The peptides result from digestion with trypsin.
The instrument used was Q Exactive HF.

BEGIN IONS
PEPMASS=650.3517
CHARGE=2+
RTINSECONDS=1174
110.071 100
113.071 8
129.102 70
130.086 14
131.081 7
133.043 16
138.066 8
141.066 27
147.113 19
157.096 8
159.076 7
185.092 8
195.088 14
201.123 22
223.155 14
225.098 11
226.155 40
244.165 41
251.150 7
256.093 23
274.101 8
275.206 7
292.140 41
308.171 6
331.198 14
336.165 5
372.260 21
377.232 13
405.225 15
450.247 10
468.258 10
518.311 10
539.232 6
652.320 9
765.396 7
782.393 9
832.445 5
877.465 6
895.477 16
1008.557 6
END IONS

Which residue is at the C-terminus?
It is lysine (K).

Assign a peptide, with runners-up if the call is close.
PGHILWQHSPK
P(correct): 99%
Other candidates: none in contention

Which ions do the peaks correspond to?
110.07: imm H, 129.10: y1-18, 130.09: y1-17, 147.11: y1, 157.10: SP-28 internal, 185.09: SP internal, 195.09: GH internal, 223.16: HI-28 internal, 225.10: HS internal, 226.16: y2-18, 244.17: y2, 251.15: HI internal, 292.14: b3, 308.17: GHI internal, 331.20: y3, 377.23: a4, 405.23: b4, 450.25: y4-18, 468.26: y4, 518.31: b5, 539.23: WQHS internal, 782.39: y6, 832.45: b7, 877.47: y7-18, 895.48: y7, 1008.56: y8

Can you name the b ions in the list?
b3, b4, b5 and b7.

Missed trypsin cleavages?
No missed sites.